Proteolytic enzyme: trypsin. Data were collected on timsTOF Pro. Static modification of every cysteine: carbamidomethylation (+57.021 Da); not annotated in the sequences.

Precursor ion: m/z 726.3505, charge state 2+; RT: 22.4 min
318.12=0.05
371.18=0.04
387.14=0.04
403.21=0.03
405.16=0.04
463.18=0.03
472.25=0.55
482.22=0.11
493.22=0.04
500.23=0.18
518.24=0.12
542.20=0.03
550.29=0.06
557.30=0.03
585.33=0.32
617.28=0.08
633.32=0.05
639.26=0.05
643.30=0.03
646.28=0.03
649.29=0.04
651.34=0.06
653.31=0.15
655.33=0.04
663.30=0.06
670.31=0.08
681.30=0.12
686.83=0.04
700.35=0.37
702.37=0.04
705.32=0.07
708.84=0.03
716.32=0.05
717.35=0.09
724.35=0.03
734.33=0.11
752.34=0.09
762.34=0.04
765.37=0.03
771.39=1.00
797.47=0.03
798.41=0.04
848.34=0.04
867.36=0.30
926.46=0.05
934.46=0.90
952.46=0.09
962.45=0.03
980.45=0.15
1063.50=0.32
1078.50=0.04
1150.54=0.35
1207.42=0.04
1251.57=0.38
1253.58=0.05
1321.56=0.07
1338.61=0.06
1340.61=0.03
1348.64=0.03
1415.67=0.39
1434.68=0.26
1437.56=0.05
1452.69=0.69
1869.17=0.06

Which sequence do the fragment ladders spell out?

The 2+ precursor at m/z 726.3505 corresponds to a neutral mass of 1450.686 Da.

y-ion series, C-terminus onward, starting at 19.018 (water plus a proton):
y? 472.25: +453.23 = a stretch of undetermined residues
y? 585.33: +113.08 = L/I
y? 700.35: +115.02 = D
y? 771.39: +71.04 = A
y? 934.46: +163.07 = Y
y? 1063.50: +129.04 = E
y? 1150.54: +87.04 = S
y? 1251.57: +101.03 = T
y? 1338.61: +87.04 = S
Remaining mass between the last y ion and MH+: 113.08 = L/I

The b ladder begins at 1.007 (a proton) and is read from the N-terminus:
b? 518.24: +517.23 = a stretch of undetermined residues
b? 681.30: +163.06 = Y
b? 752.34: +71.04 = A
b? 867.36: +115.02 = D
b? 980.45: +113.09 = L/I
Remainder from the last b ion to MH+ minus water: 453.23 = a stretch of undetermined residues

Result: LSTSEYADL<gap 453.23>, incomplete where a mass is shown. Any L could be I.

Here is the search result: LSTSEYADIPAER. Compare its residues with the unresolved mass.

The gap of 453.23 is PAER, calculated 453.234.
The peptide's calculated mass is 1450.694 Da.

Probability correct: 0.99
Peak identities:
771.39  y7
934.46  y8
472.25  y4
1251.57  y11
700.35  y6
1150.54  y10
585.33  y5
1063.50  y9
867.36  b8
500.23  b5-H2O
653.31  a6
980.45  b9
518.24  b5
681.30  b6
734.33  b7-H2O
752.34  b7
617.28  y11-H2O^2
1338.61  y12
663.30  b6-H2O
318.12  internal-TSE
371.18  b4-H2O
962.45  b9-H2O